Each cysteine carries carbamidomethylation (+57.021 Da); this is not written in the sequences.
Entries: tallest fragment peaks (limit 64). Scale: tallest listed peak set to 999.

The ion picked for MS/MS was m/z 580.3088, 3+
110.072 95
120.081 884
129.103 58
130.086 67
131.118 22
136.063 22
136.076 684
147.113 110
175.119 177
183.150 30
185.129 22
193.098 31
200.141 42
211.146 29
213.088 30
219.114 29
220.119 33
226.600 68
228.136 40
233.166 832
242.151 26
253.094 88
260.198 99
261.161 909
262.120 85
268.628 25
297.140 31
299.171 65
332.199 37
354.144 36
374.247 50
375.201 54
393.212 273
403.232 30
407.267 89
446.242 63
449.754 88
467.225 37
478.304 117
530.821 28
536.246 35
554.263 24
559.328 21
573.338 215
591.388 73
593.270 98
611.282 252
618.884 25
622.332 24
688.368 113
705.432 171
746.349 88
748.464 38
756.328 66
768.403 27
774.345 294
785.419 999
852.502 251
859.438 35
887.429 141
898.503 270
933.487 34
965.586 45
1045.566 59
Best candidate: HDTISGYLFNIAFLK
Probability: 99%
Modified residues: none
Molecular formula: C83H123N19O22
Theoretical neutral mass: 1737.9090 Da
Mass error: -2.5 ppm
Intensity explained: 69%
Neutral mass: 1737.905 Da
Fragment annotation: 147.113 [y1], 260.198 [y2], 407.267 [y3], 478.304 [y4], 591.388 [y5], 705.432 [y6], 852.502 [y7], 965.586 [y8], 253.094 [b2], 354.144 [b3], 467.225 [b4], 554.263 [b5], 611.282 [b6], 774.345 [b7], 887.429 [b8], 129.103 [y1-H2O], 130.086 [y1-NH3], 536.246 [b5-H2O], 268.628 [b5-H2O++], 593.270 [b6-H2O], 297.140 [b6-H2O++], 756.328 [b7-H2O], 746.349 [a7], 859.438 [a8], 185.129 [int(IA)], 200.141 [int(NI-CO)], 219.114 [int(AF)], 228.136 [int(NI)], 233.166 [int(LF-CO)], 261.161 [int(LF)], 262.120 [int(FN)], 299.171 [int(NIA)], 332.199 [int(IAF)], 375.201 [int(LFN)], 446.242 [int(FNIA)], 110.072 [immonium H], 120.081 [immonium F], 136.076 [immonium Y]

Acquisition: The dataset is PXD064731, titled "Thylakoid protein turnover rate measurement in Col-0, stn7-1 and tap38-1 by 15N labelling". The sample comes from Arabidopsis thaliana. The sample: strain: Col-0; genotype: wild type; treatment: 15N metabolic labelling. The digestion used trypsin. Acquisition: HCD on Orbitrap Exploris 240.